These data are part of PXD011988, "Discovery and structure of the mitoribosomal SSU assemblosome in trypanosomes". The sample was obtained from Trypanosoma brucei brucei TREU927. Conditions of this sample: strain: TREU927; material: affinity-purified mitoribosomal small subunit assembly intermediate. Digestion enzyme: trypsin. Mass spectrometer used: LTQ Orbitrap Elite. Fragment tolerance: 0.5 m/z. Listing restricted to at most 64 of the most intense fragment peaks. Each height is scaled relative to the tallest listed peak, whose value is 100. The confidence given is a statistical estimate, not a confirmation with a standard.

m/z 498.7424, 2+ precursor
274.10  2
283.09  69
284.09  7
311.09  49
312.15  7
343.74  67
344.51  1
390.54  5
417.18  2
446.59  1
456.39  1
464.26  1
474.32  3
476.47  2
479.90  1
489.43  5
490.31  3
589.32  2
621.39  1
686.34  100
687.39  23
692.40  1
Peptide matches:
* YFPDAEVR: 99%
Modified residues: none
Chemical formula: C46H65N11O14
Calculated monoisotopic mass: 995.4712 Da
Precursor mass error: -1.0 ppm
Share of listed intensity explained: 89%
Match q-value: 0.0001
Protein match: Large ribosomal subunit protein uL23m (Tb11.03.0260, Q387G3)
Protein's organism: Trypanosoma brucei
Observed mass: 995.470 Da
Residues whose order the peaks leave open: Y1-F2, A5-E6, V7-R8
Identified fragments: y6+ (686.34), a2+ (283.09), y6++ (343.74), b2+ (311.09), y6+ 13C (687.39), y4+ (474.32), y5+ (589.32), y2+ (274.10)